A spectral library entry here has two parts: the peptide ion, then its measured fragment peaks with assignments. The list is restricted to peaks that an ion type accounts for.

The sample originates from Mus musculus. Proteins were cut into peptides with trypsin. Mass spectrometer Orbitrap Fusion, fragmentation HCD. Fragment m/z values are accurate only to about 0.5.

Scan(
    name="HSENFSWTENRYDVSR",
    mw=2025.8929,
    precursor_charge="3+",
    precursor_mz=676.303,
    peaks=[(159.2, 2, "immonium W"), (175.1, 7, "y1"), (197.2, 4, "a2"), (225.2, 16, "b2"), (262.1, 2, "y2"), (354.2, 2, "b3"), (361.2, 16, "y3"), (362.2, 3, "y3 isotope"), (455.5, 12, "y7++"), (468.2, 2, "b4"), (597.4, 4, "b5-H2O"), (670.7, 100, "p-H2O+++"), (702.3, 2, "b6"), (707.0, 9, "y11++"), (780.6, 6, "y12++"), (825.1, 3, "b13-H2O++"), (834.1, 9, "b13++"), (837.6, 15, "y13++"), (902.2, 47, "y14++"), (936.7, 10, "y15-H2O++"), (945.7, 100, "y15++"), (1122.5, 3, "y9-NH3"), (1123.5, 1, "y9-NH3 isotope")]
)
P(correct): 99%